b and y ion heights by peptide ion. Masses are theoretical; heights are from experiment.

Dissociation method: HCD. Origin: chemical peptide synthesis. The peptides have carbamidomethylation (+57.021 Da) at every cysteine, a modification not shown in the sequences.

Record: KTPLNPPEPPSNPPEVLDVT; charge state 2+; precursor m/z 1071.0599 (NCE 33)
869.461:1.00 <y8+> | 877.478:0.86 <b8+> | 1272.658:0.64 <b12+> | 1264.642:0.26 <y12+> | 1071.583:0.15 <b10+> | 219.134:0.11 <y2+> | 230.150:0.11 <b2+> | 847.941:0.11 <b16++>
1158.615:0.11 <b11+> | 440.287:0.08 <b4+> | 685.359:0.08 <b13++> | 772.409:0.08 <y7+> | 798.407:0.07 <b15++> | 636.833:0.05 <b12++> | 974.531:0.05 <b9+> | 1011.531:0.05 <b19++>
733.886:0.04 <b14++> | 447.245:0.03 <y4+> | 546.313:0.03 <y5+> | 748.435:0.03 <b7+> | 904.483:0.03 <b17++> | 983.504:0.03 <y9+> | 327.203:0.01 <b3+> | 1167.589:0.01 <y11+>

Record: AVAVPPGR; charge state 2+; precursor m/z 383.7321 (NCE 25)
426.246:1.00 <y4+> | 596.352:0.70 <y6+> | 242.150:0.49 <b3+> | 171.113:0.34 <b2+> | 213.627:0.19 <y4++> | 525.314:0.15 <y5+> | 341.218:0.06 <b4+> | 329.193:0.03 <y3+>
175.119:0.02 <y1+> | 263.161:0.02 <y5++>

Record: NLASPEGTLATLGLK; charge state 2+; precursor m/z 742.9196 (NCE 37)
228.134:1.00 <b2+> | 299.171:0.47 <b3+> | 1099.636:0.39 <y11+> | 873.540:0.26 <y9+> | 531.350:0.23 <y5+> | 602.387:0.21 <y6+> | 1186.668:0.16 <y12+> | 430.302:0.15 <y4+>
317.218:0.14 <y3+> | 1002.583:0.14 <y10+> | 550.322:0.12 <y11++> | 715.471:0.11 <y7+> | 1257.705:0.11 <y13+> | 147.113:0.08 <y1+> | 386.203:0.06 <b4+> | 816.519:0.06 <y8+>
260.197:0.04 <y2+>

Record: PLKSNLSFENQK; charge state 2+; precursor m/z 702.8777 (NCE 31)
597.809:1.00 <y10++> | 1066.516:0.94 <y9+> | 1194.611:0.50 <y10+> | 752.357:0.49 <y6+> | 211.144:0.31 <b2+> | 389.214:0.26 <y3+> | 654.351:0.26 <y11++> | 979.484:0.26 <y8+>
339.239:0.20 <b3+> | 665.325:0.19 <y5+> | 865.441:0.19 <y7+> | 653.398:0.17 <b6+> | 518.257:0.16 <y4+> | 147.113:0.13 <y1+> | 426.271:0.11 <b4+> | 1016.541:0.10 <b9+>
275.171:0.08 <y2+> | 887.499:0.08 <b8+> | 1130.584:0.08 <b10+> | 1307.695:0.08 <y11+> | 540.314:0.07 <b5+> | 740.430:0.06 <b7+> | 1258.643:0.05 <b11+> | 565.796:0.04 <b10++>
629.825:0.03 <b11++> | 508.774:0.02 <b9++>

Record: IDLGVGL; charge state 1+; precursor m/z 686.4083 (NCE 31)
399.224:1.00 <b4+> | 229.118:0.71 <b2+> | 189.123:0.56 <y2+> | 498.292:0.29 <b5+> | 288.192:0.25 <y3+> | 342.202:0.22 <b3+> | 458.297:0.21 <y5+> | 345.213:0.15 <y4+>
555.314:0.15 <b6+> | 132.102:0.06 <y1+>

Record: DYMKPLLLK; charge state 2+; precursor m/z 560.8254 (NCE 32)
583.418:1.00 <y5+> | 147.113:0.78 <y1+> | 279.098:0.72 <b2+> | 842.553:0.59 <y7+> | 711.513:0.53 <y6+> | 260.197:0.39 <y2+> | 503.312:0.35 <y8++> | 861.454:0.30 <b7+>
748.370:0.19 <b6+> | 421.780:0.18 <y7++> | 373.281:0.13 <y3+> | 410.138:0.09 <b3+> | 974.538:0.09 <b8+> | 486.365:0.04 <y4+> | 356.260:0.03 <y6++> | 635.286:0.03 <b5+>
538.233:0.02 <b4+> | 431.231:0.01 <b7++>